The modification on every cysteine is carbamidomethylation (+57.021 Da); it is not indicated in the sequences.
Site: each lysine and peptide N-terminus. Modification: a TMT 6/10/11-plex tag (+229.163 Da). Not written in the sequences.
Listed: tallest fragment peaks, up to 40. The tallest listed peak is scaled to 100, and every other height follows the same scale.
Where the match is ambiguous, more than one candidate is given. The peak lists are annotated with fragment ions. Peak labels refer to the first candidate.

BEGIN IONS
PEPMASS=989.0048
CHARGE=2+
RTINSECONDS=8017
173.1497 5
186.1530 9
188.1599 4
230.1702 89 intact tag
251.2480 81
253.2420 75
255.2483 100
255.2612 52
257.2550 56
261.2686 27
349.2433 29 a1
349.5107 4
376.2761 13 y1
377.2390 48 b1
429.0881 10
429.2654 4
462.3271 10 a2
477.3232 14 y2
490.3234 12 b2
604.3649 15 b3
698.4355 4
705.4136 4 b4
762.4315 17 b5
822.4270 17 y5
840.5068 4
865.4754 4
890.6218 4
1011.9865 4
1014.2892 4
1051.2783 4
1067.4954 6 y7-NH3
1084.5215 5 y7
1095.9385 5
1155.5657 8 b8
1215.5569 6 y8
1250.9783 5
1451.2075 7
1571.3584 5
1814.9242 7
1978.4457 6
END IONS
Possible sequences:
* FINTGMFDGCQTK (0.99)
Mods: only the fixed ones
Elemental formula: C81[13C]8H139N19[15N]2O25S2
Intensity explained: 38%
Backbone bonds with an ion: 9 of 12
From protein: Short chain dehydrogenase/reductase family 16C, member 5a (A0A3Q2DGL0)
Position in protein: 221-233
Protein's organism: Cyprinodon variegatus
Measured neutral mass: 1975.995 Da
Stretches of unproven order: F7-D8, G9-Q11

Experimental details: The sample originates from Cyprinodon variegatus. Cleavage enzyme: trypsin. Instrument for these spectra: LTQ Orbitrap Elite.